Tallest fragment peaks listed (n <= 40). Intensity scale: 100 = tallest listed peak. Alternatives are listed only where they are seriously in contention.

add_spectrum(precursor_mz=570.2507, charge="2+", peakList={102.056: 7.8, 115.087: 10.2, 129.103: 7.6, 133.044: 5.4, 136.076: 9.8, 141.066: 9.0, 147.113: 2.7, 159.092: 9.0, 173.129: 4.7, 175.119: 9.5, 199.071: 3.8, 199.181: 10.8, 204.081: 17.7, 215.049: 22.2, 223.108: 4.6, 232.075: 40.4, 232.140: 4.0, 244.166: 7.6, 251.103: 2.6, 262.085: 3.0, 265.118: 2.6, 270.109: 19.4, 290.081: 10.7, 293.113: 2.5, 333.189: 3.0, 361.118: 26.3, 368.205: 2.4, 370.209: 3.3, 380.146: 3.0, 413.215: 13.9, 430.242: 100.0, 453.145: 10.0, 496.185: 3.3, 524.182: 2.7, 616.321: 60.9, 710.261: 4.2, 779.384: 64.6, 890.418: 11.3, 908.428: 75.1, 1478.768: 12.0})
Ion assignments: y1 = 175.119 | y2 = 232.140 | y3 = 333.189 | y4 = 430.242 | y5 = 616.321 | y6 = 779.384 | y7 = 908.428 | b2 = 232.075 | b3 = 361.118 | b4 = 524.182 | b5 = 710.261 | y4-NH3 = 413.215 | y7-H2O = 890.418 | a2 = 204.081 | a4 = 496.185 | internal-C[+57.0215]E-CO = 262.085 | internal-EY-CO = 265.118 | internal-C[+57.0215]E = 290.081 | internal-EY = 293.113 | internal-C[+57.0215]EY = 453.145 | E immonium = 102.056 | C(cam) immonium = 133.044 | Y immonium = 136.076 | W immonium = 159.092
Peptide candidates:
1) AC[+57.0215]EYWPTGR (confident, 99%)
Mods: carbamidomethylation on C2
Elemental formula: C50H70N14O15S
Calculated monoisotopic mass: 1138.4866 Da
Precursor error: +0.2 ppm
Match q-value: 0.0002
Observed mass: 1138.487 Da
Residues whose order the peaks leave open: A1-C2

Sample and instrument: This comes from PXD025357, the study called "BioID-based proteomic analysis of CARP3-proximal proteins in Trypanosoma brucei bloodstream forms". Organism(s): Trypanosoma brucei. Conditions of this sample: material: cells; time: bloodstream form. The peptides come from proteins digested with trypsin. Recorded on Q Exactive. Peaks come from MaxQuant's processed lists, in which most multiply charged fragments are given as 1+.